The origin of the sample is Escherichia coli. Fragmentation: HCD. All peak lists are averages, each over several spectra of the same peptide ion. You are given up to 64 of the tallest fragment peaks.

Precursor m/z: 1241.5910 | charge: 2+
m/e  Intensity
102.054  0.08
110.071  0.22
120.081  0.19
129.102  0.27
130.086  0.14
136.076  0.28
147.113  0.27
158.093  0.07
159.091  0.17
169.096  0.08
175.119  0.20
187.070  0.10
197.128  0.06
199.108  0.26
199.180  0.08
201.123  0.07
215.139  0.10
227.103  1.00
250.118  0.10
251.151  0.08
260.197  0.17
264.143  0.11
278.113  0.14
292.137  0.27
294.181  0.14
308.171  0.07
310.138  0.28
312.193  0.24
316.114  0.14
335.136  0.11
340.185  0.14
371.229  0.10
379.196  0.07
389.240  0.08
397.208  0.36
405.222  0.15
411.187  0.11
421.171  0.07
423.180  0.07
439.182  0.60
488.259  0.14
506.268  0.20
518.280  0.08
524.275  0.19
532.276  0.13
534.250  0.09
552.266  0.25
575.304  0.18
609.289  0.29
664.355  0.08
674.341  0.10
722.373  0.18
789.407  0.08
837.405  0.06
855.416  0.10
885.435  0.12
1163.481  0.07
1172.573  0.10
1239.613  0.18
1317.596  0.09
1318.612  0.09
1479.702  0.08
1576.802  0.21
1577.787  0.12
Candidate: QTPDIGYMPGHLTWYFGEELK - 99%
Mods: none
Calculated monoisotopic mass: 2481.1675 Da
Explained intensity: 37%
Backbone bonds with an ion: 8 of 20
Fragment ions: 102.054 [immonium E], 110.071 [immonium H], 120.081 [immonium F], 129.102 [y1-H2O], 130.086 [y1-NH3], 136.076 [immonium Y], 147.113 [y1], 159.091 [immonium W], 260.197 [y2], 292.137 [internal-PGH], 308.171 [internal-GHL], 310.138 [b3-NH3], 316.114 [internal-GEE], 371.229 [y3-H2O], 389.240 [y3], 405.222 [internal-PGHL], 423.180 [internal-MPGH], 506.268 [internal-PGHLT], 518.280 [y4], 575.304 [y5], 722.373 [y6], 885.435 [y7], 1172.573 [y9]